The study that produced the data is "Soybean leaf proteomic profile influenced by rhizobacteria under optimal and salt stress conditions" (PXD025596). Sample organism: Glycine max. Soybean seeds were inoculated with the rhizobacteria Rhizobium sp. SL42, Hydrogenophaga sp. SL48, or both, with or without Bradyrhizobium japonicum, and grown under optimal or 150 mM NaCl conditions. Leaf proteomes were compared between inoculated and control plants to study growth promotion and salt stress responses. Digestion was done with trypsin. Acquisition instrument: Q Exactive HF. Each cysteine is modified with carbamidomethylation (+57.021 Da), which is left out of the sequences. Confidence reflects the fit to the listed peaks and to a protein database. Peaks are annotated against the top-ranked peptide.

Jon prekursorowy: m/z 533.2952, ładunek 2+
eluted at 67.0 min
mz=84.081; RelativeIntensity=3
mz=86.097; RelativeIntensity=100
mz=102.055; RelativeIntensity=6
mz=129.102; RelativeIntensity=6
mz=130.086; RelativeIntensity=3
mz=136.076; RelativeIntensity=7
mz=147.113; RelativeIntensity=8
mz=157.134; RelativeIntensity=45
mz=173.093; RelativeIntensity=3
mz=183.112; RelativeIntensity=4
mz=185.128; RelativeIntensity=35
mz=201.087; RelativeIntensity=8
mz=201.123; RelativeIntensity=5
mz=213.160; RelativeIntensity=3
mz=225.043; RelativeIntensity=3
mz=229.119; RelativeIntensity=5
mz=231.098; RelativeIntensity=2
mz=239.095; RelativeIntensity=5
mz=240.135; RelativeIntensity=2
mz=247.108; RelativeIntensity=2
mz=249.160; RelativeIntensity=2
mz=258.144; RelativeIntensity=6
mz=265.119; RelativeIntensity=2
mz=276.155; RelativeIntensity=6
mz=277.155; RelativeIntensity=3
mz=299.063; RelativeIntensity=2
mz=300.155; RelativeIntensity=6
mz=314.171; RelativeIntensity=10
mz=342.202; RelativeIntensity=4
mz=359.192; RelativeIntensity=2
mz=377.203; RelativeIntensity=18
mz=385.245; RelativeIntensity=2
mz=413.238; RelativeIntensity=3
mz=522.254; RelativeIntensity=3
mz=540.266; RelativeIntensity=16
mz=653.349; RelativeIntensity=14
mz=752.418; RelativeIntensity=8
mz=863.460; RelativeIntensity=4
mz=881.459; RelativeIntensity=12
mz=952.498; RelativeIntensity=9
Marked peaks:
m/z 84.081: K-NH3 immonium
m/z 86.097: L/I immonium
m/z 102.055: E immonium
m/z 129.102: y1-H2O+
m/z 130.086: y1-NH3+
m/z 136.076: Y immonium
m/z 147.113: y1+
m/z 157.134: a2+
m/z 173.093: int. AE-CO
m/z 185.128: b2+
m/z 201.087: int. AE
m/z 201.123: int. EV-CO
m/z 213.160: int. VL
m/z 229.119: int. EV
m/z 231.098: int. TE
m/z 247.108: int. YT-H2O
m/z 249.160: int. LY-CO
m/z 258.144: y2-H2O+
m/z 265.119: int. YT
m/z 276.155: y2+
m/z 277.155: int. LY
m/z 300.155: int. AEV
m/z 314.171: b3+
m/z 342.202: int. EVL
m/z 359.192: y3-H2O+
m/z 377.203: y3+
m/z 385.245: a4+
m/z 413.238: b4+
m/z 522.254: y4-H2O+
m/z 540.266: y4+
m/z 653.349: y5+
m/z 752.418: y6+
m/z 881.459: y7+
m/z 952.498: y8+
Candidates, best first:
  LAEVLYTEK | 99%
Mass error: +0.4 ppm
Matched intensity: 95%
Cleavages seen: 8 of 8
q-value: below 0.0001
Neutral mass: 1064.576 Da
Order taken from the database: none